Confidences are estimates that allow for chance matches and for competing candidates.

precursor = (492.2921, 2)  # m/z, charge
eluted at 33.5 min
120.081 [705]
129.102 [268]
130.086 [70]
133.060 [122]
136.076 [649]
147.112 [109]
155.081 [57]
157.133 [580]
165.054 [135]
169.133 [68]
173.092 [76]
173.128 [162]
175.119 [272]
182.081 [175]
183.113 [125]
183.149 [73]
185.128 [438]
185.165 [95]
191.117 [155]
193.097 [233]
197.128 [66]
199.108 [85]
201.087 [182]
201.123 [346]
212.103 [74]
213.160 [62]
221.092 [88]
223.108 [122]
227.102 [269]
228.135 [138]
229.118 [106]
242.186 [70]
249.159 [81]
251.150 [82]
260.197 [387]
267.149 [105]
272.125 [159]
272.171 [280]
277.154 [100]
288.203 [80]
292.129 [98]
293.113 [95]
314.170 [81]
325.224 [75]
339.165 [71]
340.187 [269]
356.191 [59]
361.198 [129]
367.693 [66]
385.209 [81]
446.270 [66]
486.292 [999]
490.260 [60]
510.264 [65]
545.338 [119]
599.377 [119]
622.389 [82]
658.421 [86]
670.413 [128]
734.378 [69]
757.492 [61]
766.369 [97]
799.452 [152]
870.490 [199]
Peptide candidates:
#1 IAEAIPELK	99%
Chemical formula: C45H78N10O14; Mass error: -0.3 ppm; Taxon: Mus musculus; Precursor neutral mass: 982.570 Da; Cleavage: one end was not made by the enzyme; Stretches of unproven order: P6-E7
Identified fragments: 486.292: y4, 157.133: a2, 185.128: b2, 260.197: y2, 340.187: IPE internal, 129.102: y1-18, 870.490: y8, 272.125: AEA internal, 799.452: y7, 670.413: y6, 599.377: y5, 147.112: y1, 314.170: b3, 385.209: b4, 242.186: y2-18, 130.086: y1-17

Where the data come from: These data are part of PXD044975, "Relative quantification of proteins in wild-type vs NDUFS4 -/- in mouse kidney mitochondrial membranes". The sample was sourced from Mus musculus. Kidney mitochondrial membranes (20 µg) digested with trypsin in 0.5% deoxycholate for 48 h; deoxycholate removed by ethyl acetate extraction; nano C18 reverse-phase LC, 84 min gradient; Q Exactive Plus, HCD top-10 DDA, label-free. Experimental condition: material: kidney mitochondrial membranes; genotype: Ndufs4 knockout (-/-); health: Leigh syndrome model; time: age 4-5 weeks. Protein digestion was performed with trypsin. Fragmentation: HCD.